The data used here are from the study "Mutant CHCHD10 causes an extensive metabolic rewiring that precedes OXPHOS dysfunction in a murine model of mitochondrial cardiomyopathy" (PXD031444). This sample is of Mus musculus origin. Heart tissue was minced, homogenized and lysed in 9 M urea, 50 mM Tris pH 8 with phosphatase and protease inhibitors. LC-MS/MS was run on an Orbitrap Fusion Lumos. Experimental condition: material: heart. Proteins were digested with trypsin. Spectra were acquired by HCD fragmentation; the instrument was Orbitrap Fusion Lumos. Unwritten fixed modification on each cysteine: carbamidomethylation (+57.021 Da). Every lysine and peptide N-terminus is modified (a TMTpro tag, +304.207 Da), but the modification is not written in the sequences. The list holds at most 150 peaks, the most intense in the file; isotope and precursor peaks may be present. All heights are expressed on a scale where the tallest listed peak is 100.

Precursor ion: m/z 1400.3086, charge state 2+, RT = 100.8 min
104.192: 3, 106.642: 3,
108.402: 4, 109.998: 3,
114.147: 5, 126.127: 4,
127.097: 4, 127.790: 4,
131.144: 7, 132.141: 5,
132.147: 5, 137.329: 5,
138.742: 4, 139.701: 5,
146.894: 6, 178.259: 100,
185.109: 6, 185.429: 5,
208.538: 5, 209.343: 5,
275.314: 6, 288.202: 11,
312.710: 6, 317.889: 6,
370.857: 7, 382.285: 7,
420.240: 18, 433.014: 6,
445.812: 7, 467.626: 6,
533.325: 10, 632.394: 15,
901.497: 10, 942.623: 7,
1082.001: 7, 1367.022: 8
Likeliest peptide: DIVPGDIVEIAVGDKVPADIR - good, 90%
Chemical formula: C113[13C]14H213N27[15N]4O38; Calculated mass: 2798.6039 Da; Mass error: -0.4 ppm; Backbone bonds with an ion: 5 of 20; Species: Mus musculus
Assigned peaks: 126.13 reporter ion, 131.14 reporter ion, 132.14 reporter ion, 132.15 reporter ion, 288.20 y2, 420.24 b1, 533.33 b2, 632.39 b3, 901.50 b6